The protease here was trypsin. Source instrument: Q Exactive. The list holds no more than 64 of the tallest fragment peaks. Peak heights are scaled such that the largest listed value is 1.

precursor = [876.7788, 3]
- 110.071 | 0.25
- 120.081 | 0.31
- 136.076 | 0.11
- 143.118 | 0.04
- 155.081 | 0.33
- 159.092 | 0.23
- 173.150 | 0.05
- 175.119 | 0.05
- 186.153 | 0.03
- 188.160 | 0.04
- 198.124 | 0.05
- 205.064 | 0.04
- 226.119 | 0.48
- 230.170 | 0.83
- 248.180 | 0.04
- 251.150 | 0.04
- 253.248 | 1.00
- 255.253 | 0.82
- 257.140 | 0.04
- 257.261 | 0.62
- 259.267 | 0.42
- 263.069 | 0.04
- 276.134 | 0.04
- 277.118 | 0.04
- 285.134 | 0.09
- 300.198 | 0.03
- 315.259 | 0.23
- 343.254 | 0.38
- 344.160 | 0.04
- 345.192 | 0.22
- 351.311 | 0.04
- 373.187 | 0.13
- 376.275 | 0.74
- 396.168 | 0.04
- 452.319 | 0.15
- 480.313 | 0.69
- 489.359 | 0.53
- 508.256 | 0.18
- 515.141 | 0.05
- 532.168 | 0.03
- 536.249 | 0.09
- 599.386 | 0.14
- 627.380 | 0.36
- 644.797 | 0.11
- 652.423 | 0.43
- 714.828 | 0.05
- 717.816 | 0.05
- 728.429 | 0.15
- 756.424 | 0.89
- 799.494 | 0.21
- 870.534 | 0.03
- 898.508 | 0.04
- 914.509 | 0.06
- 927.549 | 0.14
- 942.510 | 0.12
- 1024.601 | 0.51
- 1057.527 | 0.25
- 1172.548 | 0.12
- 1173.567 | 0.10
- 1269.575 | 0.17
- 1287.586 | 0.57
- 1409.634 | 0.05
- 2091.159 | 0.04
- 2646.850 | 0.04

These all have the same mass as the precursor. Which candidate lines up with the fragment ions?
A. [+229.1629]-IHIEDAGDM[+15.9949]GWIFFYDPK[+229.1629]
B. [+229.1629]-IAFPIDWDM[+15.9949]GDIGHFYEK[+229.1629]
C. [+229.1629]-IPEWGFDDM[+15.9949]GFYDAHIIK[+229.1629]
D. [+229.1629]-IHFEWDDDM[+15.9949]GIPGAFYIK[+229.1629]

D, that is, [+229.1629]-IHFEWDDDM[+15.9949]GIPGAFYIK[+229.1629]. Per candidate, the matched b and y ions number 3 for A, 2 for B, 3 for C and 16 for D.

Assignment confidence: confident, 99%
Peak assignments:
| m/z | ion |
|---|---|
| 376.275 | y1 |
| 489.359 | y2 |
| 652.423 | y3 |
| 799.494 | y4 |
| 870.534 | y5 |
| 927.549 | y6 |
| 1024.601 | y7 |
| 343.254 | b1 |
| 480.313 | b2 |
| 627.380 | b3 |
| 756.424 | b4 |
| 942.510 | b5 |
| 1057.527 | b6 |
| 1172.548 | b7 |
| 1287.586 | b8 |
| 717.816 | b9 2+ |
| 1269.575 | b8-H2O |
| 315.259 | a1 |
| 452.319 | a2 |
| 599.386 | a3 |
| 728.429 | a4 |
| 914.509 | a5 |
| 155.081 | internal PG |
| 205.064 | internal M[+15.9949]G |
| 226.119 | internal PGA |
| 257.140 | internal HF-CO |
| 263.069 | internal DM[+15.9949] |
| 276.134 | internal GAF |
| 277.118 | internal FE |
| 285.134 | internal HF |
| 373.187 | internal PGAF |
| 532.168 | internal WDDD |
| 536.249 | internal PGAFY |
| 110.071 | immonium H |
| 120.081 | immonium F |
| 136.076 | immonium Y |
| 159.092 | immonium W |
| 230.170 | tag ion |